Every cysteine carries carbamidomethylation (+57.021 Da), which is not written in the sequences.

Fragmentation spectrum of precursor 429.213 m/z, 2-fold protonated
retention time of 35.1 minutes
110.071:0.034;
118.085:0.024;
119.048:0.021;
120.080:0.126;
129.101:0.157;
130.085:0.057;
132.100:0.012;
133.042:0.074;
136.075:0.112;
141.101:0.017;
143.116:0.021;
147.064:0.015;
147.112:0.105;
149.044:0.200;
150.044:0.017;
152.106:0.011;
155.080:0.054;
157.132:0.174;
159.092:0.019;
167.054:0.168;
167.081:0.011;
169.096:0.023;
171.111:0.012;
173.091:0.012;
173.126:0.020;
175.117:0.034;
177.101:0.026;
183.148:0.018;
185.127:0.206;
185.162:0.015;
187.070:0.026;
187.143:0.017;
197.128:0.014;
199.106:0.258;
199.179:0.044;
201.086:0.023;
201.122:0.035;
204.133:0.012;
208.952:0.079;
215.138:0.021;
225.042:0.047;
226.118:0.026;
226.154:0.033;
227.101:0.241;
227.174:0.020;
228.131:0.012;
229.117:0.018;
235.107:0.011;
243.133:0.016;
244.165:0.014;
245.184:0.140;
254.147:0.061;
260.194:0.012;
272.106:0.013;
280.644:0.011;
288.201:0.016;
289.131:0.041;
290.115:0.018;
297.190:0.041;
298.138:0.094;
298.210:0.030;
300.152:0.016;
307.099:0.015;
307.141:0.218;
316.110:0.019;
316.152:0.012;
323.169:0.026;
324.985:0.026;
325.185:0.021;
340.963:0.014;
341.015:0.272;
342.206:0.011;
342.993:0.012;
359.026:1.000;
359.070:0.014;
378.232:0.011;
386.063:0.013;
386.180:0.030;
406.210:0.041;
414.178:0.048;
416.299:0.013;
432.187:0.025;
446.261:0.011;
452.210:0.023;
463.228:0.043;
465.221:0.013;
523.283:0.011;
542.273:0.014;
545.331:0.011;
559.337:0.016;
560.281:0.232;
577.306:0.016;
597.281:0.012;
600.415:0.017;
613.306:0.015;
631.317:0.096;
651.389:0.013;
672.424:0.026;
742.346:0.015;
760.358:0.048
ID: PEAPGVCK (prob. 99%)
Mods: only the fixed ones | Monoisotopic mass: 856.4113 Da | Intensity explained: 34% | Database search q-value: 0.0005 | Neutral mass: 856.411 Da
Assignments:
y(1): 147.112
y(2): 307.141
y(3): 406.210
y(4): 463.228
y(5): 560.281
y(5)++: 280.644
y(6): 631.317
y(7): 760.358
b(2): 227.101
b(3): 298.138
b(5): 452.210
y(1)-H2O: 129.101
y(1)-NH3: 130.085
y(2)-H2O: 289.131
y(2)-NH3: 290.115
y(7)-H2O: 742.346
a(2): 199.106
internal-APG: 226.118
internal-PGV: 254.147
internal-APGV: 325.185
internal-PGVC: 414.178
C(cam) immonium: 133.042

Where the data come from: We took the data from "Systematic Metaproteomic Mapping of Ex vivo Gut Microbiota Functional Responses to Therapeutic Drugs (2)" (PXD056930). The sample: organism: human gut metagenome; material: feces (ex vivo cultured gut microbiota). Digestion: trypsin. Fragment spectra were generated by HCD and measured on Orbitrap Exploris 480.